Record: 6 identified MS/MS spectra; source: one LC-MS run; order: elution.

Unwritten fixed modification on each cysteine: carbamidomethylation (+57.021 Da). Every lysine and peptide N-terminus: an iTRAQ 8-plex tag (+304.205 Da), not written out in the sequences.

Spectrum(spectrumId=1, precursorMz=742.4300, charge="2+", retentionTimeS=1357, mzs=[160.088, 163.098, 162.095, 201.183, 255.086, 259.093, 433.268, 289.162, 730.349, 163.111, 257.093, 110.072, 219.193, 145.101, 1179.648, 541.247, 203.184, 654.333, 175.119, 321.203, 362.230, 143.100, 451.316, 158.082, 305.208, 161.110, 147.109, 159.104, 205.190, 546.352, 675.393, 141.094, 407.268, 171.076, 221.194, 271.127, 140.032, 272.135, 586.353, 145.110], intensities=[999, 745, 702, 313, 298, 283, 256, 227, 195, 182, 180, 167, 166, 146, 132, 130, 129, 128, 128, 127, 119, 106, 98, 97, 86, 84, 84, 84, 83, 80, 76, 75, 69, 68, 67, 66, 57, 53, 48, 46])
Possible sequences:
* QIEEQTK (prob. 0.90)
Precursor error: -3.3 ppm
Share of listed intensity explained: 7%
Observed mass: 1482.845 Da
Peak assignments:
- y1, 451.32
- b1, 433.27
- b2, 546.35
- b3, 675.39

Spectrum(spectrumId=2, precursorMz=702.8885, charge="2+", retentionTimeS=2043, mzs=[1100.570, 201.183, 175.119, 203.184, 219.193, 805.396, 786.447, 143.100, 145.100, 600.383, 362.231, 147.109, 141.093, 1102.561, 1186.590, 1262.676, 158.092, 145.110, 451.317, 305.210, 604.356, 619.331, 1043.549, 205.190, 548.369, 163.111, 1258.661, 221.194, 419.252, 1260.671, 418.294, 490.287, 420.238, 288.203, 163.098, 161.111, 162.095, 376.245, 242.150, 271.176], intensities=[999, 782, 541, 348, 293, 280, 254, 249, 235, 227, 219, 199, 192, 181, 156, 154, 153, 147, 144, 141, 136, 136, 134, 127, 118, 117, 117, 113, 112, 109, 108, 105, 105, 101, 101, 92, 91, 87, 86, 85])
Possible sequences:
* GGAEGELQALR (prob. 0.99)
Precursor error: -3.6 ppm
Share of listed intensity explained: 44%
Observed mass: 1403.762 Da
Peak assignments:
- y1, 175.12
- y2, 288.20
- y5, 600.38
- y7, 786.45
- y10, 1043.55
- b1, 362.23
- b2, 419.25
- b3, 490.29
- b4, 619.33
- b6, 805.40
- y1-NH3, 158.09
- y2-NH3, 271.18
- b9-NH3, 1100.57
- internal LQ, 242.15
- whole tag, 305.21

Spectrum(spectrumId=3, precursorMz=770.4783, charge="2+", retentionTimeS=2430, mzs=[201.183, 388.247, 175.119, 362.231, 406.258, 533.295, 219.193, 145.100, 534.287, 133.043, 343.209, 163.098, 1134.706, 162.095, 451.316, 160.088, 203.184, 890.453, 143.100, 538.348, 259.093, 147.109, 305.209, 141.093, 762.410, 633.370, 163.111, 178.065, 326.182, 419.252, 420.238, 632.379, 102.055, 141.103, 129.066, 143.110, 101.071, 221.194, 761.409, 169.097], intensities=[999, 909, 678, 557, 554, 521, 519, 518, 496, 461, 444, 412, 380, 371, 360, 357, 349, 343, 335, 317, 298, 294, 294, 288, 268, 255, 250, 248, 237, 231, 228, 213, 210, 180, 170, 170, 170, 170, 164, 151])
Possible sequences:
* TPLTATLSK (prob. 0.90)
Precursor error: -4.7 ppm
Share of listed intensity explained: 11%
Observed mass: 1538.942 Da
Peak assignments:
- y1, 451.32
- y2, 538.35
- y8, 1134.71
- b1, 406.26

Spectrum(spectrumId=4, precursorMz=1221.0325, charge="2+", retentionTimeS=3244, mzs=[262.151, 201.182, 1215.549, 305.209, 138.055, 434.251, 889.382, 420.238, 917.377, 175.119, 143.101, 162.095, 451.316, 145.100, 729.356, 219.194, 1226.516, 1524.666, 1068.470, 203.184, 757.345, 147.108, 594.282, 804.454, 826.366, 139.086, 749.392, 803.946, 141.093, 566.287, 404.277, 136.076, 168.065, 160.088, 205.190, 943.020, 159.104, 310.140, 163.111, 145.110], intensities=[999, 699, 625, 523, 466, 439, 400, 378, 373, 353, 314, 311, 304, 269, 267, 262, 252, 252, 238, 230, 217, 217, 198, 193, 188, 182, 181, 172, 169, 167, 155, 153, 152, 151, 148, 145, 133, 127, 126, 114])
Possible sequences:
* ECYCPPDFPSALYCDSR (prob. 0.99)
Precursor error: +2.6 ppm
Share of listed intensity explained: 50%
Observed mass: 2440.050 Da
Peak assignments:
- y1, 175.12
- y2, 262.15
- y9, 1068.47
- y10, 1215.55
- y13, 1524.67
- b1, 434.25
- b2, 594.28
- b3, 757.35
- b4, 917.38
- b7, 1226.52
- a2, 566.29
- a3, 729.36
- a4, 889.38
- internal PPD, 310.14
- Imm-Y, 136.08
- whole tag, 305.21

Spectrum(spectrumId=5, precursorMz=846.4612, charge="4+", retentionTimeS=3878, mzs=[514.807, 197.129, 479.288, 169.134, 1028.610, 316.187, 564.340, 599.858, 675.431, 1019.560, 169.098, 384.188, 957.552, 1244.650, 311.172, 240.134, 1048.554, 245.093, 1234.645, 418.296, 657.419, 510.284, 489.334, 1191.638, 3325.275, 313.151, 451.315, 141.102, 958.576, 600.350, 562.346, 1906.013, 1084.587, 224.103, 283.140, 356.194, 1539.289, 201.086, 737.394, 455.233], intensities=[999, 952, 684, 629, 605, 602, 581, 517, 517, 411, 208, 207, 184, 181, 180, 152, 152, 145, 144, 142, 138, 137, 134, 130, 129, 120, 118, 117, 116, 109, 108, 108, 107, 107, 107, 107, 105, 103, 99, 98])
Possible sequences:
* LASVPAGGAVAVSAAPGSAAPAAGSAPAAAEEK (prob. 0.90)
Precursor error: -5.8 ppm
Share of listed intensity explained: 33%
Observed mass: 3381.816 Da
Peak assignments:
- y1, 451.32
- y7, 1019.56
- y7++, 510.28
- y10, 1234.65
- y13++, 737.39
- b1, 418.30
- b2, 489.33
- b4, 675.43
- b8, 957.55
- b9, 1028.61
- y2-H2O, 562.35
- b4-H2O, 657.42
- internal AAP, 240.13
- internal PAGG, 283.14
- internal AAPA, 311.17
- internal APGS, 313.15
- internal PGSAA, 384.19

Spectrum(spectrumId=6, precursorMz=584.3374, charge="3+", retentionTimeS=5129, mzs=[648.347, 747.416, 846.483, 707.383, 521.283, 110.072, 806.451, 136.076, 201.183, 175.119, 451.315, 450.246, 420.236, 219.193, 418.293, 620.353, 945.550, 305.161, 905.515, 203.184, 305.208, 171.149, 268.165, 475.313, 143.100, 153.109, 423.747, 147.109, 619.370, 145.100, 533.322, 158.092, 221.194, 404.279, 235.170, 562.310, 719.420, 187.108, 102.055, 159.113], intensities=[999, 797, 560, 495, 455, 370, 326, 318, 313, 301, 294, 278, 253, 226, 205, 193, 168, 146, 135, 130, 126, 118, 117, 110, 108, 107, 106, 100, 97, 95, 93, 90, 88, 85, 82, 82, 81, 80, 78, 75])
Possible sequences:
* DLDVVVVSVAGAFR (prob. 0.99)
Precursor error: -1.6 ppm
Share of listed intensity explained: 62%
Observed mass: 1749.990 Da
Peak assignments:
- y1, 175.12
- y4, 450.25
- y5, 521.28
- y6, 620.35
- y7, 707.38
- y8, 806.45
- y9, 905.52
- b1, 420.24
- b2, 533.32
- b3, 648.35
- b4, 747.42
- b5, 846.48
- b6, 945.55
- y1-NH3, 158.09
- y2-NH3, 305.16
- a4, 719.42
- internal VS-CO, 159.11
- internal VS, 187.11

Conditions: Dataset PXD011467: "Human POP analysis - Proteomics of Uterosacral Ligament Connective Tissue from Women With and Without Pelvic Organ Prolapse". This one is from Homo sapiens. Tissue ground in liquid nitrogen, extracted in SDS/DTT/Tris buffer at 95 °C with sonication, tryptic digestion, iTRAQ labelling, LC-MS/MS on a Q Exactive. Cleaved with trypsin. The instrument in this experiment was Q Exactive.